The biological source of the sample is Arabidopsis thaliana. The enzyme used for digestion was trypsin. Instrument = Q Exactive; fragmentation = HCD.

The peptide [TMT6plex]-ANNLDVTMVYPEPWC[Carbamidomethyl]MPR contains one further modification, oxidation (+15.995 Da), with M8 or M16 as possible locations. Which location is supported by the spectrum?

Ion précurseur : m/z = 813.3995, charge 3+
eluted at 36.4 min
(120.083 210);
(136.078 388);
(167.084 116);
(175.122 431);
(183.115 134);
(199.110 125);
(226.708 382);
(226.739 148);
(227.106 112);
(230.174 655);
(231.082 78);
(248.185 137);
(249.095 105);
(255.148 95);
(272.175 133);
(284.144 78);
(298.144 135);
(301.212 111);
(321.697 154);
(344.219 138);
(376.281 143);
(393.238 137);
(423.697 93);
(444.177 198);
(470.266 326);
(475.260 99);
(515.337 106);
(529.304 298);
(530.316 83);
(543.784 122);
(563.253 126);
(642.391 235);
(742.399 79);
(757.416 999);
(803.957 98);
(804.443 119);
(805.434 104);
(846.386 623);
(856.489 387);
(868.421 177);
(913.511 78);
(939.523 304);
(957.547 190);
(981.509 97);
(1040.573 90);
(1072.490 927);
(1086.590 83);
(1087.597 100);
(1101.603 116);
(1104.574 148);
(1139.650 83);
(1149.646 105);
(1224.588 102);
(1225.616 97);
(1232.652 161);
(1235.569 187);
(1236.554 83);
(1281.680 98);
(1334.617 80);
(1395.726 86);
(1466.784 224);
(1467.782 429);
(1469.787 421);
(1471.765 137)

So it is M8: [TMT6plex]-ANNLDVTM[Oxidation]VYPEPWC[Carbamidomethyl]MPR. Agreement with y6 at 846.386, y8 at 1072.490 and y9 at 1235.569 is found for M8 but not for M16.

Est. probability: 0.99
Matched peaks:
ion	m/z
b5	757.416
y8	1072.490
whole tag	230.174
y6	846.386
y1	175.122
immonium Y	136.078
b6	856.489
b7-H2O	939.523
b3	529.304
b4	642.391
internal PWC[Carbamidomethyl]	444.177
b7	957.547
y9	1235.569
b8	1104.574
y2	272.175
y4	563.253
internal PE-CO	199.110
internal PE	227.106
b1	301.212
internal TM[Oxidation]	249.095
y2-NH3	255.148
y6++	423.697
b8-CH4SO	1040.573
y9 M+1	1236.554
b9-CH4SO	1139.650
b3 M+1	530.316
y10	1334.617
internal PW	284.144
internal TM[Oxidation]-H2O	231.082